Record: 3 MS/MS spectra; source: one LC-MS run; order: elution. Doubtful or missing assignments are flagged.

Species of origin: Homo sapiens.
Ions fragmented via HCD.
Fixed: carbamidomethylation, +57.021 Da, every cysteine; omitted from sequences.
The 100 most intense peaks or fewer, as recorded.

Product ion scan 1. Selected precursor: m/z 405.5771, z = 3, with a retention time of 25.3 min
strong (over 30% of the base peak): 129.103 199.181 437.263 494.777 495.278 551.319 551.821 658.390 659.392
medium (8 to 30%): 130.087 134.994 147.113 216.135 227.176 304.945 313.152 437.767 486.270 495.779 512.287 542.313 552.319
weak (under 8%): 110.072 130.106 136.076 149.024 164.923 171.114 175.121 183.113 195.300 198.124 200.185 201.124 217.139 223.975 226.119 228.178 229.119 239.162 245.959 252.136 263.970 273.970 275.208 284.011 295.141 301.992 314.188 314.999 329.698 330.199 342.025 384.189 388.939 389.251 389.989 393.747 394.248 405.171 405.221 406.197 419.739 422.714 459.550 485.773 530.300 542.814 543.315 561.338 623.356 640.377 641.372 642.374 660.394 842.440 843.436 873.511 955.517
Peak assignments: 658.390 [y6], 129.103 [y1-H2O], 494.777 [y9^2], 551.319 [y10^2], 199.181 [a2], 659.392 [y6+i], 495.278 [y9^2+i], 551.821 [y10^2+i], 437.263 [y8^2], 216.135 [internal SK], 147.113 [y1], 437.767 [y8^2+i], 227.176 [b2], 512.287 [internal PTANK], 552.319 [y10^2+2i], 542.313 [y10-H2O^2], 495.779 [y9^2+2i], 486.270 [y9-H2O^2+i], 130.087 [y1-NH3], 198.124 [internal SK-H2O], 229.119 [internal LD], 485.773 [y9-H2O^2], 561.338 [y5], 384.189 [internal PTAN], 640.377 [y6-H2O], 660.394 [y6+2i], 393.747 [y7^2], 542.814 [y10-H2O^2+i], 200.185 [a2+i], 275.208 [y2], 130.106 [y1-H2O+i], 394.248 [y7^2+i], 201.124 [internal LD-CO], 329.698 [y6^2], 543.315 [y10-H2O^2+2i], 873.511 [y8], 217.139 [internal SK+i], 389.251 [y3], 228.178 [b2+i]
Best candidate: ILDSKPTANKK
Confidence: 0.99
Could also be: nothing close
Elemental formula: C53H95N15O17 | Calculated monoisotopic mass: 1213.7030 Da | Mass error: +5.3 ppm | Explained intensity: 85% | Measured neutral mass: 1213.709 Da

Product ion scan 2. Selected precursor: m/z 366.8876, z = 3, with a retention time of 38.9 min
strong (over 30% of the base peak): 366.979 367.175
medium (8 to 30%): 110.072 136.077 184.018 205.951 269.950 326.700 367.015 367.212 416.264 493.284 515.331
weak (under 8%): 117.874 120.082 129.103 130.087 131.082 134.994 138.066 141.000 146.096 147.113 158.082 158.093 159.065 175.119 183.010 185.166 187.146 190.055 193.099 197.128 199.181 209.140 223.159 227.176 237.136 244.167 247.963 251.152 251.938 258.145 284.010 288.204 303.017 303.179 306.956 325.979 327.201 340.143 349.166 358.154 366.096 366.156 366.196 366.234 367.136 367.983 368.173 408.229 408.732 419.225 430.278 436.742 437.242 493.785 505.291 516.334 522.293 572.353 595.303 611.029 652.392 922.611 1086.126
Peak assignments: 515.331 [y4], 110.072 [imm. H], 326.700 [y5^2], 493.284 [y8^2], 416.264 [y3], 136.077 [imm. Y], 199.181 [a2], 358.154 [internal GYH], 652.392 [y5], 436.742 [y7^2], 175.119 [y1], 493.785 [y8^2+i], 327.201 [y5^2+i], 516.334 [y4+i], 437.242 [y7^2+i], 408.229 [y6^2], 227.176 [b2], 209.140 [internal HV-CO], 237.136 [internal HV], 303.179 [y2], 408.732 [y6^2+i], 158.093 [y1-NH3]
Best candidate: ILGYHVIQR
Confidence: 0.99
Could also be: nothing close
Elemental formula: C51H83N15O12 | Calculated monoisotopic mass: 1097.6346 Da | Mass error: +5.8 ppm | Explained intensity: 31% | Measured neutral mass: 1097.641 Da

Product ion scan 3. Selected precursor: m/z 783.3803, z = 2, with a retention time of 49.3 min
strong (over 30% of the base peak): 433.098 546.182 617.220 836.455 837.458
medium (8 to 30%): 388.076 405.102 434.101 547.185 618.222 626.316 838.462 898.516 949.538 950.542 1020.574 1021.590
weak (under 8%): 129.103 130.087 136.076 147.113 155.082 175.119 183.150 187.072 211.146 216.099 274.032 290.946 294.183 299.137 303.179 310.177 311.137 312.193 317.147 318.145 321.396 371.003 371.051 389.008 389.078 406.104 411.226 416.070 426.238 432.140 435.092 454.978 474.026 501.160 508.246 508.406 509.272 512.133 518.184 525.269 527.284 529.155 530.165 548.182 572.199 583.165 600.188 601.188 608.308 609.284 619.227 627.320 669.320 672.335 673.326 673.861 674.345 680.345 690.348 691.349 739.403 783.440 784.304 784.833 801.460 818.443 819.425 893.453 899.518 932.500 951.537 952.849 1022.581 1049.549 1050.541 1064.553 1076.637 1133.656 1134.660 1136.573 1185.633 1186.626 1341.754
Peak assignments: 836.455 [y7], 837.458 [y7+i], 949.538 [y8], 1020.574 [y9], 950.542 [y8+i], 626.316 [y5], 838.462 [y7+2i], 818.443 [y7-H2O], 819.425 [y7-NH3], 525.269 [y4], 527.284 [internal PITNT], 690.348 [internal PITNTY], 1133.656 [y10], 411.226 [y3], 136.076 [imm. Y], 426.238 [internal PITN], 627.320 [y5+i], 1134.660 [y10+i], 310.177 [y2], 951.537 [y8+2i], 147.113 [y1], 129.103 [y1-H2O], 312.193 [internal PIT], 739.403 [y6], 299.137 [internal TNT-H2O], 317.147 [internal TNT], 508.246 [y4-NH3], 294.183 [internal PIT-H2O], 609.284 [y5-NH3], 691.349 [internal PITNTY+i], 608.308 [y5-H2O], 130.087 [y1-NH3]
Best candidate: (+43.01)-NN(+0.98)CLAIPITNTYK
Confidence: 0.55
Could also be: (+43.01)-N(+0.98)NCLAIPITNTYK (confidence 0.30)
Positional isomers that this scan does not fully resolve.
Measured neutral mass: 1564.746 Da